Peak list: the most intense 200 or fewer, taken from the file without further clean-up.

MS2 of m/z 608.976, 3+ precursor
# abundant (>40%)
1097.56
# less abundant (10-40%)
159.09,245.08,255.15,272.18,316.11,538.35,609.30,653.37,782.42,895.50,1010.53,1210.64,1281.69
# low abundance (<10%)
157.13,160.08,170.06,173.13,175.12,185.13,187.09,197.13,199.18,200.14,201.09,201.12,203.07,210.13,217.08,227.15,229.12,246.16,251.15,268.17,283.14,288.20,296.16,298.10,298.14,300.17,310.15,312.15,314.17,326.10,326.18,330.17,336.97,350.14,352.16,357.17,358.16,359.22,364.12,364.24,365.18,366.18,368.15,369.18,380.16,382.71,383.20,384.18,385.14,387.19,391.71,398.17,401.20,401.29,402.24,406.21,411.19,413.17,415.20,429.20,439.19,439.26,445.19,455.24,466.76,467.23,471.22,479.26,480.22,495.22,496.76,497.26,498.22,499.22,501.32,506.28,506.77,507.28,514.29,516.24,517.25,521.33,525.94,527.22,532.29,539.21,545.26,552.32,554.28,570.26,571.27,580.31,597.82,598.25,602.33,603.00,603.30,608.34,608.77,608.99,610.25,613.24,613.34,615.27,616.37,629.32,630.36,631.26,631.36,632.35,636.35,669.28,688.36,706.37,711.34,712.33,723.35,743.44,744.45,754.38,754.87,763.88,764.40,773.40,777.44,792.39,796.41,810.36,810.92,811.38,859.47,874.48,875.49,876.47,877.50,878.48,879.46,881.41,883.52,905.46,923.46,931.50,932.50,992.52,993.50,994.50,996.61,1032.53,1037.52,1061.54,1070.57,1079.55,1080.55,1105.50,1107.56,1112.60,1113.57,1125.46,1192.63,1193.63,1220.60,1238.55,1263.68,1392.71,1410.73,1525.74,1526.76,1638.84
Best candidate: WLDEALSDLEDHLLR
Confidence: 99%
PTMs: none
Elemental formula: C81H125N21O27
Calculated mass: 1823.9054 Da
Explained intensity: 74%
Bond coverage: 14 of 14
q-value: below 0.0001
Order not shown by the fragments: none
Ions assigned:
157.13,internal AL-28
159.09,imm. W
173.13,internal LS-28
175.12,y1
185.13,internal AL
201.09,internal EA
201.12,internal LS
203.07,internal SD
217.08,internal DE-28
229.12,internal LD
245.08,internal DE
251.15,internal HL
272.18,a2
288.20,y2
296.16,internal EAL-18
298.10,internal DEA-18
300.17,b2
314.17,internal EAL
316.11,internal DEA
358.16,internal LDE
364.24,internal HLL
366.18,internal DHL
382.71,y6-18^2
383.20,y6-17^2
387.19,internal ALSD
391.71,y6^2
401.20,internal EALS
401.29,y3
415.20,b3
429.20,internal LDEA
445.19,internal SDLE
495.22,internal LEDH
496.76,y8-18^2
521.33,y4-17
538.35,y4
603.30,precursor-17^3
615.27,b5
636.35,y5-17
653.37,y5
764.40,y6-18
782.42,y6
810.92,y14-18^2
877.50,y7-18
878.48,y7-17
895.50,y7
992.52,y8-18
993.50,y8-17
994.50,y8-17 13C
1010.53,y8
1079.55,y9-18
1097.56,y9
1192.63,y10-18
1210.64,y10
1263.68,y11-18
1281.69,y11
1392.71,y12-18
1410.73,y12
1525.74,y13
1526.76,y13 13C
1638.84,y14
Another precursor seems to contribute: QLENLLTHMIEVINR [z=3] - y5 630.36, y6 743.44, y7 874.48, b9 1080.55, b10 1193.63

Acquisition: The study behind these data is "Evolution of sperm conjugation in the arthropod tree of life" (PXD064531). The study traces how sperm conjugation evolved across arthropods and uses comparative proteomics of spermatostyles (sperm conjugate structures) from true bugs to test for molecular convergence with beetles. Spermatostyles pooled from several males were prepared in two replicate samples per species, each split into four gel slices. Sample details: organism: Cuerna striata; material: spermatostyles (pooled from several males); extract: SDS-PAGE gel slice, in-gel tryptic digest; fraction: gel slice 2. The proteins had been digested by trypsin. Instrument of acquisition: Orbitrap Fusion Lumos.